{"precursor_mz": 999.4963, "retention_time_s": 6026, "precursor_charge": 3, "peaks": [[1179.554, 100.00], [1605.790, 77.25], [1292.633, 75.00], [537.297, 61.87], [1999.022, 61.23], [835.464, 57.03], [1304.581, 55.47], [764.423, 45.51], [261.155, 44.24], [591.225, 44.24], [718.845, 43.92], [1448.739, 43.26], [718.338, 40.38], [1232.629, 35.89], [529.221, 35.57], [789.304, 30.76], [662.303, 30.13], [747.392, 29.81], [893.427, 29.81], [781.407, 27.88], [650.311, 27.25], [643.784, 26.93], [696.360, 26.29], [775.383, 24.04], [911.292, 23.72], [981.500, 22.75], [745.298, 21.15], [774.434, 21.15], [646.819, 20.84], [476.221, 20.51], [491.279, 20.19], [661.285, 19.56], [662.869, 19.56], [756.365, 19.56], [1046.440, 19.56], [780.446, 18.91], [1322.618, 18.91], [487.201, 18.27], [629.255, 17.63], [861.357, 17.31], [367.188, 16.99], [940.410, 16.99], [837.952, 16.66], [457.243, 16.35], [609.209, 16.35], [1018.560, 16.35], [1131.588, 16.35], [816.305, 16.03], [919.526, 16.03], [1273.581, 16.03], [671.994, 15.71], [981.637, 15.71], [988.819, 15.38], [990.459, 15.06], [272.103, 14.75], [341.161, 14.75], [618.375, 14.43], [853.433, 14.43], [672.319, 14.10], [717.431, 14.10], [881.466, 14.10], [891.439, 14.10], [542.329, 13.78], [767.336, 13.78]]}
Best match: ANMDGTVLEDYLLLGVLDNDANLYLNK, 90%
Chemical formula: C132H210N32O45S; Calculated mass: 2995.4849 Da; Precursor error: -5.9 ppm; Intensity explained: 41%; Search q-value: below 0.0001; Neutral mass: 2995.467 Da; Order taken from the database: A1-D10, Y11-L12, D18-D20, N22-L23, Y24-L25, N26-K27
Ion assignments: 261.16: y2, 537.30: y4, 646.82: y11^2+, 696.36: y12^2+, 747.39: y6-NH3, 764.42: y6, 781.41: y14^2+, 835.46: y7, 837.95: y15^2+, 1046.44: b10, 1179.55: y10, 1292.63: y11, 1304.58: b12-H2O, 1322.62: b12, 1448.74: y13, 1605.79: b15

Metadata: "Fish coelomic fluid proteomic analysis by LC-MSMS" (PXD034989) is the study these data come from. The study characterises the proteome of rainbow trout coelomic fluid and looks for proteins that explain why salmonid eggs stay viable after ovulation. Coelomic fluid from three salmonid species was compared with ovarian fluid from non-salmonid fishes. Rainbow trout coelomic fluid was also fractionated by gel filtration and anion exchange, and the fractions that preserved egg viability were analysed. Digest: trypsin. The data come from timsTOF Pro.